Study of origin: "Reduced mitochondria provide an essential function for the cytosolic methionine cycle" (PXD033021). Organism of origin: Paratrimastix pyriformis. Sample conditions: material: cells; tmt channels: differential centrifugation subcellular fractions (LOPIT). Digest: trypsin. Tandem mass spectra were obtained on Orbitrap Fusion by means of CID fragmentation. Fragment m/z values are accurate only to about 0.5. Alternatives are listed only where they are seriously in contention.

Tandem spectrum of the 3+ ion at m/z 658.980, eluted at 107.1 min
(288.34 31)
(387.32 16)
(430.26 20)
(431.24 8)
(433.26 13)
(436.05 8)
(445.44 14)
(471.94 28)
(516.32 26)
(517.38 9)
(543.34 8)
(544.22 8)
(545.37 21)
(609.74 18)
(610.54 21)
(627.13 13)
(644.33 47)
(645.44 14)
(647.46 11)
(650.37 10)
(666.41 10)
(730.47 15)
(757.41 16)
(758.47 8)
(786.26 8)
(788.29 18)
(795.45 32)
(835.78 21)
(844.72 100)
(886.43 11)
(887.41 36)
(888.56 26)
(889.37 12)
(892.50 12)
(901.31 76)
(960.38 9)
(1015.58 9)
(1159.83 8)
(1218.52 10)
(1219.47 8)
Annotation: 288.34 y(2) +IR | 387.32 y(3) +V | 516.32 y(4) +E | 644.33 y(5) +Q | 757.41 y(6) +L | 886.43 y(7) +E | 1015.58 y(8) +E | 544.22 y(9)²⁺ +A | 788.29 b(6) | 445.44 b(7)²⁺ +T | 960.38 b(8) +A | 545.37 b(9)²⁺ +E | 1218.52 b(10) +E | 609.74 b(10)²⁺ | 666.41 b(11)²⁺ +L | 730.47 b(12)²⁺ +Q | 844.72 b(14)²⁺ +EV | 901.31 b(15)²⁺ +I | 471.94 b(8)-H2O²⁺ | 517.38 y(4)+i | 645.44 y(5)+i | 758.47 y(6)+i | 1219.47 b(10)+i
Possible sequences: {"HFDC(cam)DLTAEELQEVIR": "99%"}
Molecular formula: C84H131N23O30S
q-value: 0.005
Protein match: Pyruvate, phosphate dikinase (PPDK, A0SNX6)
Species: Paratrimastix pyriformis